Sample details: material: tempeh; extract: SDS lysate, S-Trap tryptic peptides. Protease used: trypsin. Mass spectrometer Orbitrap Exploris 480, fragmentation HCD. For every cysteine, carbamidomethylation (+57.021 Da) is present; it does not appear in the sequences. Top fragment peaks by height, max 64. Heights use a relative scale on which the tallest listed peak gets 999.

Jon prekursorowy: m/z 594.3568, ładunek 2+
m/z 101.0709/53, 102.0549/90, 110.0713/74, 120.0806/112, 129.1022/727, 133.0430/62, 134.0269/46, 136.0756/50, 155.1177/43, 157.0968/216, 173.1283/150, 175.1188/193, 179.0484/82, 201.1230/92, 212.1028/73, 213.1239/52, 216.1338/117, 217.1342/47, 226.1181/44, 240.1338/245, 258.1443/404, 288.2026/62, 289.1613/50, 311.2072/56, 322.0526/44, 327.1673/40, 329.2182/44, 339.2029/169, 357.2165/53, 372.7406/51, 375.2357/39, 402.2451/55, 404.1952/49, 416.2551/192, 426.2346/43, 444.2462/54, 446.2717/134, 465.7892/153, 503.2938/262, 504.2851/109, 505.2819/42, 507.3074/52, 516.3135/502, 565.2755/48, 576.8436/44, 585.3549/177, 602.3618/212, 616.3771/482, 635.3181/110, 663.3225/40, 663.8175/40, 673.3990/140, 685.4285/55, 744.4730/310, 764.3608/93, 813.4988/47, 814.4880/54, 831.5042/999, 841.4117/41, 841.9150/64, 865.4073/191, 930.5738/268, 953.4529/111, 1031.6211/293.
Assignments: 175.1188 y(1), 289.1613 y(2), 402.2451 y(3), 503.2938 y(4), 616.3771 y(5), 744.4730 y(6), 372.7406 y(6)++, 831.5042 y(7), 416.2551 y(7)++, 930.5738 y(8), 465.7892 y(8)++, 1031.6211 y(9), 516.3135 y(9)++, 157.0968 b(2), 258.1443 b(3), 357.2165 b(4), 444.2462 b(5), 685.4285 b(7), 507.3074 b(10)++, 813.4988 y(7)-H2O, 240.1338 b(3)-H2O, 339.2029 b(4)-H2O, 426.2346 b(5)-H2O, 129.1022 a(2), 329.2182 a(4), 585.3549 precursor-H2O++, 173.1283 internal-VT-CO, 201.1230 internal-VT, 216.1338 internal-SK
Top candidate: GVTVSKLTLNR (confidence 99%)
Chemical formula: C51H94N16O16 | Calculated mass: 1186.7034 Da | Share of listed intensity explained: 71% | Bond coverage: 9 of 10 | Precursor neutral mass: 1186.699 Da | Termini: one end was not made by the enzyme | Residues whose order the peaks leave open: G1-V2